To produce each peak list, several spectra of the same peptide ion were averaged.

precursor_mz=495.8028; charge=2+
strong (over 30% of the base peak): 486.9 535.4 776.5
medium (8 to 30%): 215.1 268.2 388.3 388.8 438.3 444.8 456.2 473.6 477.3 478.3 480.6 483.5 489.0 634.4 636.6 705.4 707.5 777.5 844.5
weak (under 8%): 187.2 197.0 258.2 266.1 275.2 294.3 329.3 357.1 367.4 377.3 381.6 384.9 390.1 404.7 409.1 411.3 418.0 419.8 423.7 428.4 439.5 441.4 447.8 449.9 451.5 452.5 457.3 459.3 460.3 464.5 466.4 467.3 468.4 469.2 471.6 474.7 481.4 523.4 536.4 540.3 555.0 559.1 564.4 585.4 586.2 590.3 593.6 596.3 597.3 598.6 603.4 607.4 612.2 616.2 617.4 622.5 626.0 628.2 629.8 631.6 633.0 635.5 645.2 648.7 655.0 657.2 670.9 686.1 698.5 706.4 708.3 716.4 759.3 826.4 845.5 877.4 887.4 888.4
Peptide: LTAAVFLQK
Estimated confidence: secure
PTMs: none; Calculated monoisotopic mass: 989.5910 Da; Matched intensity: 51%; Bond coverage: 7 of 8; Source protein: Probable phosphoribomutase (SPCC1840.05c, O74478); Residues: 107-115; Taxon: Schizosaccharomyces pombe; Residues whose order the peaks leave open: L1-T2
Explained peaks:
- 187.2: a2
- 215.1: b2
- 268.2: b3-H2O
- 275.2: y2
- 388.3: y3
- 388.8: y7++
- 438.3: b5-H2O
- 456.2: b5
- 457.3: b5 isotope
- 486.9: p-H2O++
- 535.4: y4
- 536.4: y4 isotope
- 585.4: b6-H2O
- 603.4: b6
- 634.4: y5
- 635.5: y5 isotope
- 698.5: b7-H2O
- 705.4: y6
- 706.4: y6 isotope
- 716.4: b7
- 776.5: y7
- 777.5: y7 isotope
- 844.5: b8
- 845.5: b8 isotope

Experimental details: Sample origin: Schizosaccharomyces pombe. Fragmentation was carried out by CID. Fragment tolerance: 0.5 m/z.